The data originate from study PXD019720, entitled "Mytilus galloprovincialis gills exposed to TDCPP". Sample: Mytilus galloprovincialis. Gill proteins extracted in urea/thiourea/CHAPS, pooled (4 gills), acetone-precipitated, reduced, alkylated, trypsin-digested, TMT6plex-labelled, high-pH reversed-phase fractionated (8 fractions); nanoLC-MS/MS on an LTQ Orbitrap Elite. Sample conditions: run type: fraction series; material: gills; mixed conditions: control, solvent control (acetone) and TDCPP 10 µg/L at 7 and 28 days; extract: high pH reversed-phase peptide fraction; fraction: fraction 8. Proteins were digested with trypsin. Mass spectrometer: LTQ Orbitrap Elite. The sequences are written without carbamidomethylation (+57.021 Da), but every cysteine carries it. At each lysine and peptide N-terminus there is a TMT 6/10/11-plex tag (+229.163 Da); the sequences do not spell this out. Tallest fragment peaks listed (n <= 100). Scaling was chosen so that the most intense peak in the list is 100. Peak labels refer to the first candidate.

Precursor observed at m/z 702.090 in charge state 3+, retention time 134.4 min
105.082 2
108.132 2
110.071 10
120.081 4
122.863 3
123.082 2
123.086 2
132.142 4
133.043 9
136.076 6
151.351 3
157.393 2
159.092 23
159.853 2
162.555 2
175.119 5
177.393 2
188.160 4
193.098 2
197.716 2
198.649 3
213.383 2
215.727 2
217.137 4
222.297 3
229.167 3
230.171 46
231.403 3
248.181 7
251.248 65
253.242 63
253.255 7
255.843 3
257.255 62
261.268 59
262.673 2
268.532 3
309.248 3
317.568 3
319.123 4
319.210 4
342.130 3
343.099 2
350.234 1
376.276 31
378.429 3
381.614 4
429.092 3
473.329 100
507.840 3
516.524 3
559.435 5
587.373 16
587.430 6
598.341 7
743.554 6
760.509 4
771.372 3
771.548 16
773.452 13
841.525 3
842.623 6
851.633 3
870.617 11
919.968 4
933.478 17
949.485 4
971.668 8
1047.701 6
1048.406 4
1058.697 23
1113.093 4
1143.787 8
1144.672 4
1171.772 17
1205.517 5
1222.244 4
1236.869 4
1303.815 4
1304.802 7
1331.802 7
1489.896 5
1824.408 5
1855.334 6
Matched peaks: [(376.28, "y1 +K"), (473.33, "y2 +P"), (587.37, "y3 +N"), (773.45, "y4 +W"), (933.48, "y5 +C"), (587.43, "b1 +K"), (771.55, "b3 +LA"), (870.62, "b4 +V"), (971.67, "b5 +T"), (1058.70, "b6 +S"), (1171.77, "b7 +L"), (1331.80, "b8 +C"), (559.44, "a1"), (743.55, "a3"), (842.62, "a4"), (1143.79, "a7"), (1303.82, "a8"), (133.04, "immonium C(cam)"), (159.09, "immonium W"), (230.17, "whole tag")]
Peptide candidates:
#1 KLAVTSLCWNPK (almost certain, 99%)
Mods: only the fixed ones; Formula: C88[13C]12H165N20[15N]3O23S; Intensity explained: 44%; Organism: Mytilus galloprovincialis; Observed mass: 2103.248 Da; Stretches of unproven order: L2-A3